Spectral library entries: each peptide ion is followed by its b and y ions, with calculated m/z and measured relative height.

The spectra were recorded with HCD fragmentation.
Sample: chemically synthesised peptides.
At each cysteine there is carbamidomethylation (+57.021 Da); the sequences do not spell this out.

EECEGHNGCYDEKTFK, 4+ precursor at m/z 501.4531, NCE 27
147.11 : 0.09 "y1";
259.09 : 0.03 "b2";
294.18 : 0.02 "y2";
326.69 : 0.20 "y5^2";
383.17 : 0.01 "y9^3";
384.20 : 0.01 "y6^2";
395.23 : 0.06 "y3";
465.73 : 0.04 "y7^2";
466.88 : 0.09 "y11^3";
485.88 : 0.86 "y12^3";
523.32 : 0.03 "y4";
528.90 : 0.57 "y13^3";
545.75 : 0.03 "y8^2";
574.26 : 0.08 "y9^2";
582.24 : 1.00 "y14^3";
625.25 : 0.02 "y15^3";
631.28 : 0.18 "y10^2";
652.37 : 0.05 "y5";
699.81 : 0.04 "y11^2";
728.32 : 0.12 "y12^2";
767.39 : 0.08 "y6";
792.84 : 0.02 "y13^2";
930.46 : 0.05 "y7"

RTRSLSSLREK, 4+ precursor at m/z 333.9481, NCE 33
147.11 : 0.98 "y1";
207.63 : 0.41 "b3^2";
251.15 : 0.79 "b4^2";
258.16 : 0.18 "b2";
307.69 : 0.46 "b5^2";
316.69 : 0.27 "y5^2";
351.21 : 0.65 "b6^2";
353.21 : 1.00 "b9^3";
359.21 : 0.82 "y9^3";
360.21 : 0.30 "y6^2";
394.72 : 0.78 "b7^2";
396.23 : 0.40 "b10^3";
432.26 : 0.42 "y3";
451.26 : 0.38 "b8^2";
632.37 : 0.23 "y5";
719.40 : 0.25 "y6"

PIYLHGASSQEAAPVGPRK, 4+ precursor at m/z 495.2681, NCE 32
147.11 : 0.07 "y1";
153.10 : 0.01 "y4^3";
186.12 : 0.02 "y5^3";
211.14 : 0.14 "b2";
229.15 : 0.02 "y4^2";
242.15 : 0.02 "y7^3";
278.68 : 0.01 "y5^2";
312.68 : 0.05 "b5^2";
327.21 : 0.90 "y6^2";
341.19 : 0.05 "b6^2";
362.73 : 0.13 "y7^2";
374.21 : 0.08 "b3";
376.71 : 0.04 "b7^2";
398.25 : 0.02 "y8^2";
400.27 : 0.06 "y3";
420.22 : 0.06 "b8^2";
457.29 : 0.44 "y4";
463.74 : 0.10 "b9^2";
497.93 : 0.03 "y15^3";
527.77 : 0.35 "b10^2";
556.36 : 0.25 "y5";
570.31 : 0.03 "y11^2";
589.98 : 0.03 "y17^3";
592.29 : 0.74 "b11^2";
613.83 : 0.05 "y12^2";
624.35 : 0.05 "b5";
627.67 : 0.03 "y18^3";
627.81 : 0.20 "b12^2";
653.41 : 1.00 "y6";
663.33 : 0.04 "b13^2";
677.86 : 0.04 "y14^2";
724.45 : 0.13 "y7";
746.39 : 0.02 "y15^2";
752.41 : 0.05 "b7";
795.48 : 0.05 "y8";
839.44 : 0.03 "b8";
924.53 : 0.02 "y9";
926.47 : 0.02 "b9";
1054.53 : 0.04 "b10";
1183.57 : 0.02 "b11"

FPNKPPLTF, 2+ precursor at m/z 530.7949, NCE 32
166.09 : 0.31 "y1";
245.13 : 0.09 "b2";
267.13 : 0.38 "y2";
292.66 : 0.03 "b5^2";
341.19 : 0.06 "b6^2";
351.71 : 0.01 "y6^2";
359.17 : 0.03 "b3";
397.73 : 0.04 "b7^2";
448.26 : 0.18 "b8^2";
457.26 : 1.00 "y8^2";
477.27 : 0.04 "y4";
487.27 : 0.11 "b4";
574.32 : 0.63 "y5";
584.32 : 0.05 "b5";
702.42 : 0.13 "y6";
794.46 : 0.16 "b7";
816.46 : 0.33 "y7";
895.50 : 0.08 "b8";
913.51 : 0.17 "y8"

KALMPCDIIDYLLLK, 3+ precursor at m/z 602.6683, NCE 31
147.11 : 0.27 "y1";
200.14 : 0.08 "b2";
260.20 : 0.17 "y2";
313.22 : 0.09 "b3";
373.28 : 0.12 "y3";
408.69 : 0.11 "b7^2";
444.26 : 0.72 "b4";
486.36 : 0.07 "y4";
541.32 : 0.06 "b5";
649.43 : 0.29 "y5";
681.87 : 0.17 "y11^2";
701.35 : 0.09 "b6";
764.46 : 0.92 "y6";
816.37 : 0.91 "b7";
877.54 : 1.00 "y7";
929.46 : 0.57 "b8";
990.62 : 0.21 "y8";
1105.65 : 0.10 "y9"

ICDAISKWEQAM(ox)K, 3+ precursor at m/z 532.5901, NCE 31
147.11 : 0.56 "y1";
274.12 : 0.24 "b2";
294.15 : 0.24 "y2";
365.19 : 0.07 "y3";
389.15 : 0.08 "b3";
460.19 : 0.11 "b4";
493.24 : 0.11 "y4";
512.25 : 0.11 "y8^2";
568.79 : 0.09 "y9^2";
622.29 : 0.19 "y5";
661.82 : 0.58 "y11^2";
741.84 : 1.00 "y12^2";
808.37 : 0.39 "y6";
1023.49 : 0.29 "y8"

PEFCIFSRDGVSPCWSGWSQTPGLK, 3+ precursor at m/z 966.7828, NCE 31
147.11 : 0.17 "y1";
227.10 : 0.64 "b2";
260.20 : 0.05 "y2";
317.22 : 0.08 "y3";
374.17 : 0.23 "b3";
414.27 : 1.00 "y4";
515.32 : 0.17 "y5";
534.20 : 0.20 "b4";
605.27 : 0.10 "b10^2";
643.38 : 0.09 "y6";
647.29 : 0.09 "b5";
698.32 : 0.11 "b12^2";
730.41 : 0.28 "y7";
752.36 : 0.31 "y13^2";
794.35 : 0.08 "b6";
795.87 : 0.12 "y14^2";
916.49 : 0.10 "y8";
931.43 : 0.08 "y17^2";
973.51 : 0.32 "y9";
1060.54 : 0.33 "y10";
1126.53 : 0.29 "y20^2";
1183.07 : 0.14 "y21^2";
1246.62 : 0.19 "y11";
1263.09 : 0.14 "y22^2";
1308.60 : 0.20 "b11";
1395.64 : 0.31 "b12";
1406.65 : 0.08 "y12";
1503.70 : 0.17 "y13"

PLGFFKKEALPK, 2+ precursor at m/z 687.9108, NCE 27
147.11 : 0.09 "y1";
211.14 : 0.11 "b2";
244.17 : 1.00 "y2";
268.17 : 0.12 "b3";
357.25 : 0.06 "y3";
415.23 : 0.08 "b4";
428.29 : 0.10 "y4";
509.79 : 0.03 "b9^2";
557.33 : 0.08 "y5";
562.30 : 0.07 "b5";
566.33 : 0.11 "b10^2";
582.84 : 0.45 "y10^2";
614.86 : 0.11 "b11^2";
639.38 : 0.23 "y11^2";
685.42 : 0.12 "y6";
690.40 : 0.08 "b6";
813.52 : 0.10 "y7";
818.49 : 0.03 "b7";
947.53 : 0.07 "b8";
960.59 : 0.17 "y8";
1018.57 : 0.14 "b9";
1107.66 : 0.06 "y9";
1131.66 : 0.89 "b10";
1164.68 : 0.28 "y10";
1277.76 : 0.06 "y11"

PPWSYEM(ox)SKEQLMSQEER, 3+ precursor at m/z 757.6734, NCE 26
175.12 : 0.36 "y1";
195.11 : 0.10 "b2";
304.16 : 0.55 "y2";
381.19 : 0.14 "b3";
648.29 : 1.00 "y5";
779.34 : 0.86 "y6";
892.42 : 0.40 "y7";
902.40 : 0.14 "y14^2";
945.91 : 0.49 "y15^2";
984.43 : 0.15 "b16^2";
1020.48 : 0.20 "y8";
1038.95 : 0.15 "y16^2";
1087.48 : 0.47 "y17^2";
1149.52 : 0.13 "y9"

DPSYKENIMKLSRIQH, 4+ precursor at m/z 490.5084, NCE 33
156.08 : 1.00 "y1";
213.09 : 0.10 "b2";
284.14 : 0.02 "y2";
300.12 : 0.05 "b3";
320.68 : 0.01 "y5^2";
338.20 : 0.03 "y8^3";
375.89 : 0.02 "y9^3";
377.22 : 0.08 "y6^2";
397.22 : 0.02 "y3";
413.90 : 0.02 "y10^3";
417.69 : 0.03 "b7^2";
441.27 : 0.20 "y7^2";
456.92 : 0.02 "y11^3";
499.62 : 0.17 "y12^3";
506.79 : 0.23 "y8^2";
521.60 : 0.01 "b13^3";
553.32 : 0.02 "y4";
553.97 : 0.18 "y13^3";
563.33 : 0.04 "y9^2";
582.98 : 0.40 "y14^3";
615.33 : 0.06 "y15^3";
620.35 : 0.07 "y10^2";
640.35 : 0.11 "y5";
684.87 : 0.14 "y11^2";
720.32 : 0.01 "b6";
748.92 : 0.13 "y12^2";
753.44 : 0.13 "y6";
834.36 : 0.04 "b7";
881.53 : 0.05 "y7";
1012.57 : 0.02 "y8"

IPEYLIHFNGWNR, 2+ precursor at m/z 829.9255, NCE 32
175.12 : 0.11 "y1";
211.14 : 0.10 "b2";
289.16 : 0.03 "y2";
340.19 : 0.12 "b3";
465.72 : 0.18 "y7^2";
503.25 : 0.45 "b4";
522.26 : 0.05 "y8^2";
532.26 : 0.08 "y4";
578.80 : 0.04 "y9^2";
616.33 : 0.21 "b5";
646.31 : 0.20 "y5";
660.34 : 0.18 "y10^2";
724.86 : 0.08 "y11^2";
729.42 : 0.04 "b6";
773.38 : 0.70 "y12^2";
793.37 : 0.49 "y6";
866.48 : 0.03 "b7";
930.43 : 1.00 "y7";
1013.55 : 0.01 "b8";
1043.52 : 0.51 "y8";
1127.59 : 0.01 "b9";
1156.60 : 0.25 "y9";
1184.61 : 0.01 "b10";
1319.66 : 0.17 "y10";
1448.71 : 0.18 "y11";
1484.73 : 0.01 "b12";
1545.76 : 0.06 "y12"

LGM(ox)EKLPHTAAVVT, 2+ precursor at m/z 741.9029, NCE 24
110.07 : 0.01 "Imm-H";
120.07 : 0.01 "y1";
171.11 : 0.01 "b2";
219.13 : 0.04 "y2";
318.15 : 0.02 "b3";
318.20 : 0.01 "y3";
389.24 : 0.01 "y4";
447.19 : 0.03 "b4";
460.28 : 0.01 "y5";
461.74 : 0.01 "b8^2";
512.27 : 0.04 "b9^2";
547.79 : 0.17 "b10^2";
561.32 : 0.01 "y6";
575.29 : 0.03 "b5";
583.31 : 0.75 "b11^2";
632.84 : 1.00 "b12^2";
656.85 : 0.01 "y12^2";
682.37 : 0.64 "b13^2";
685.36 : 0.02 "y13^2";
688.37 : 0.08 "b6";
698.38 : 0.01 "y7";
785.42 : 0.01 "b7";
795.44 : 0.06 "y8";
908.52 : 0.02 "y9";
922.48 : 0.02 "b8";
1023.53 : 0.01 "b9";
1036.61 : 0.01 "y10";
1094.57 : 0.02 "b10";
1165.60 : 0.02 "b11";
1264.67 : 0.02 "b12"